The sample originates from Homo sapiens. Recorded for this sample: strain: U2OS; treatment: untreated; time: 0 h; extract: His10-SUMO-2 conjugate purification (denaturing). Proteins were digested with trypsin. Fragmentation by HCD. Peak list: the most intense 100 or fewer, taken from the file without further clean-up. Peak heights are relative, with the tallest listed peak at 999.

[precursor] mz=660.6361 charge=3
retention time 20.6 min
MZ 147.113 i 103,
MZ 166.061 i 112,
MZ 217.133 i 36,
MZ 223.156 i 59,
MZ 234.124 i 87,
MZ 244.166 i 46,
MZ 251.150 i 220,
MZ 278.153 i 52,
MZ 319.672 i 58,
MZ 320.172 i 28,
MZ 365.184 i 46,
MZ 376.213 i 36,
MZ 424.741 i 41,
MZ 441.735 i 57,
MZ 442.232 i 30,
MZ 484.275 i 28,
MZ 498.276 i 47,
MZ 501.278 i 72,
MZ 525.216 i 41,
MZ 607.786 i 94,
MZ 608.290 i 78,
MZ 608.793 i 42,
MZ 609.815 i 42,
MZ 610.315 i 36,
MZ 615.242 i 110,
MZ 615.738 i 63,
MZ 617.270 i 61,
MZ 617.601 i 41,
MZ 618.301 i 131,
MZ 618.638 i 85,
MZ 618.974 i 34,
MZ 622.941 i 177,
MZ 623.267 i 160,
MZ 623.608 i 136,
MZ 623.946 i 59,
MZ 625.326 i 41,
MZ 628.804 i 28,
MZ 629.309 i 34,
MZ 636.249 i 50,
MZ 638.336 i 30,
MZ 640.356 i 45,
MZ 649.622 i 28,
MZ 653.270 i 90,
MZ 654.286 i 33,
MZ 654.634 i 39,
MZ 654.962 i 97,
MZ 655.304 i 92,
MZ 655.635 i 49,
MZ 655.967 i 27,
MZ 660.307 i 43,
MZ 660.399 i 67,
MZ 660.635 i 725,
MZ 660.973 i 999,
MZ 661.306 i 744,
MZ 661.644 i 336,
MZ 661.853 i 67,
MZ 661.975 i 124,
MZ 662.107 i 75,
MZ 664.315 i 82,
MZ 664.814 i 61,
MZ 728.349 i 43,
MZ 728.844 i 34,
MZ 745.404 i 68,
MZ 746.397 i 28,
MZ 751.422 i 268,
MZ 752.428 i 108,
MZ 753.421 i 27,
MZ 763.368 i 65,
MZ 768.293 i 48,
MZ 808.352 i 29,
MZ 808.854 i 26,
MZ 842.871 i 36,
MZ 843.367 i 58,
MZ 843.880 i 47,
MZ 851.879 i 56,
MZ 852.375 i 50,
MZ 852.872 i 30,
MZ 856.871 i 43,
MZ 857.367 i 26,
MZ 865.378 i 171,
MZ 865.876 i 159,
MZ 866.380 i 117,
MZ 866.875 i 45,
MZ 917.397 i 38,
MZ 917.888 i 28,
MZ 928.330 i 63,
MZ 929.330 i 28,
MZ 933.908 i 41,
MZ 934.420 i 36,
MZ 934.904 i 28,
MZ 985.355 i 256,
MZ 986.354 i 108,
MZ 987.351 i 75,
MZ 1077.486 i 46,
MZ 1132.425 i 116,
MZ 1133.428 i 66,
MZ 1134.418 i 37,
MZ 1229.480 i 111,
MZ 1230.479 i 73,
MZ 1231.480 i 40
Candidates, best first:
1. IHSREKPFGC[+57.0215]DQC[+57.0215]SMK: confident
Modifications: carbamidomethylation on C10 and carbamidomethylation on C13
Monoisotopic mass: 1978.8812 Da
Error: +2.7 ppm
Matched intensity: 72%
Protein match: Zinc finger protein 281 (ZNF281, Q9Y2X9)
Position in protein: 310-325
Species: Homo sapiens
What each peak is: 147.113 y1, 223.156 a2, 251.150 b2, 278.153 y2, 365.184 y3, 376.213 b6++, 424.741 b7++, 498.276 b8++, 501.278 int SREK, 525.216 y4, 615.242 y10++, 615.738 y10++ isotope, 622.941 y15+++, 636.249 y5-NH3, 653.270 y5, 654.634 parent-H2O+++, 654.962 parent-NH3+++, 655.304 b11-H2O++, 660.635 parent+++, 660.973 parent+++ isotope, 661.306 parent+++ 2nd isotope, 661.644 parent+++ 3rd isotope, 664.315 b11++, 664.814 b11++ isotope, 728.349 b12++, 728.844 b12++ isotope, 751.422 b6, 752.428 b6 isotope, 768.293 y6, 808.352 b13++, 808.854 b13++ isotope, 842.871 b14-H2O++, 843.367 b14-NH3++, 851.879 b14++, 852.375 b14++ isotope, 852.872 b14++ 2nd isotope, 856.871 y14-NH3++, 857.367 y14-NH3++ isotope, 865.378 y14++, 865.876 y14++ isotope, 866.380 y14++ 2nd isotope, 866.875 y14++ 3rd isotope, 917.397 b15++, 928.330 y7, 929.330 y7 isotope, 933.908 y15++, 985.355 y8, 986.354 y8 isotope, 987.351 y8 2nd isotope, 1132.425 y9, 1133.428 y9 isotope, 1229.480 y10, 1230.479 y10 isotope, 1231.480 y10 2nd isotope